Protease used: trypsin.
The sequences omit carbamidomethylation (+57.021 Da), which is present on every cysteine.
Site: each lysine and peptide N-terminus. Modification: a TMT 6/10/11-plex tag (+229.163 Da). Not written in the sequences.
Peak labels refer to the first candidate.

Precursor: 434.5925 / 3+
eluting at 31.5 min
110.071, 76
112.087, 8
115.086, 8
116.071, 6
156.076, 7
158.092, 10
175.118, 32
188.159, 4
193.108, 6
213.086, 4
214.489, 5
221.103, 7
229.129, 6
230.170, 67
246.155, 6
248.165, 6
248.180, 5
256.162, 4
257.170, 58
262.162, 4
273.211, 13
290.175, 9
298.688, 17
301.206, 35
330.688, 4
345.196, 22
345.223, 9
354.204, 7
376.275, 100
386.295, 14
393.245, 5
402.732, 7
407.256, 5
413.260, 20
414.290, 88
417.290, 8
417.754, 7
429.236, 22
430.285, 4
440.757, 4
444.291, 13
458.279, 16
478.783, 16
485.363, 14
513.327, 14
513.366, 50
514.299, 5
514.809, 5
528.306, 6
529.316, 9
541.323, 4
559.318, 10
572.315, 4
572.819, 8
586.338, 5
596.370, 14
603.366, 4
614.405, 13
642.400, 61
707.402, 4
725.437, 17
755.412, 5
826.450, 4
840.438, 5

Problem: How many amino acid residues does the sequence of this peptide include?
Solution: Residues: 7.

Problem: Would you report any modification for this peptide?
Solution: Yes, report oxidation on M5.

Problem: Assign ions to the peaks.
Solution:
y1 +K	376.275
y2^2 +H	257.170
y3^2 +M[Oxidation]	330.688
b1 +A	301.206
b2 +L	414.290
b4 +VE	642.400
y3-CH4SO	596.370
y3-CH4SO^2	298.688
b5-CH4SO	725.437
a1	273.211
a2	386.295
a3	485.363
a4	614.405
prec-CH4SO^3	413.260
imm H	110.071
intact tag	230.170

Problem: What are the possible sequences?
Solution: {"ALVEM[Oxidation]HK": 0.90}
Looks chimeric with: DLAGRDVVAR, charge 3, m/z 434.26; its peaks: y1 175.118, y2 246.155, y3 345.223, y4 444.291, b2 458.279, b3 529.316, y5 559.318, b4 586.338